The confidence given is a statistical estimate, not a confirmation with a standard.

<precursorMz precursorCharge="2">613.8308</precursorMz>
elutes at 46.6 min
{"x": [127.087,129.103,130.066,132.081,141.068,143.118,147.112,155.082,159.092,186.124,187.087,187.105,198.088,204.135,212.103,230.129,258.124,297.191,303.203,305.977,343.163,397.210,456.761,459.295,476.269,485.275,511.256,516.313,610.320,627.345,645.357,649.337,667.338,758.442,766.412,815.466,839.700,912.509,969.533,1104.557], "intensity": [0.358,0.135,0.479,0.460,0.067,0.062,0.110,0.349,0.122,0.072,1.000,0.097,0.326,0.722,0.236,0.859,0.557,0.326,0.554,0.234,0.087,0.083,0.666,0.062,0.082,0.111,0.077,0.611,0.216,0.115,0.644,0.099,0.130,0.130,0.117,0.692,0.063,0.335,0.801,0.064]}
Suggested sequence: AWGPGLEGGVVGK
Conf.: very high
Chemical formula: C56H87N15O16; Calculated mass: 1225.6455 Da; Intensity explained: 70%; Backbone bonds with an ion: 10 of 12; Protein: Filamin-A (FLNA, P21333)
Annotation: 127.09 -> int(GP-CO), 129.10 -> y1-H2O, 147.11 -> y1, 155.08 -> int(GP), 159.09 -> W immonium, 186.12 -> y2-H2O, 187.11 -> y2-NH3, 204.14 -> y2, 212.10 -> int(GPG), 230.13 -> a2, 258.12 -> b2, 303.20 -> y3, 343.16 -> int(EGGV), 397.21 -> int(PGLE), 456.76 -> y10++, 459.30 -> y5, 476.27 -> y11-H2O++, 485.28 -> y11++, 511.26 -> int(PGLEGG), 516.31 -> y6, 627.35 -> y7-H2O, 645.36 -> y7, 758.44 -> y8, 815.47 -> y9, 912.51 -> y10, 969.53 -> y11

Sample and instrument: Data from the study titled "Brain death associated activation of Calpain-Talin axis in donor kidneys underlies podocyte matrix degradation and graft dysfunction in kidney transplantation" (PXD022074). The sample was obtained from Homo sapiens. Recorded for this sample: run type: fraction series; material: kidney cortex biopsy, pooled; fraction: gel slice 04. Cleaved with trypsin. Measurements were performed with Q Exactive HF as the instrument.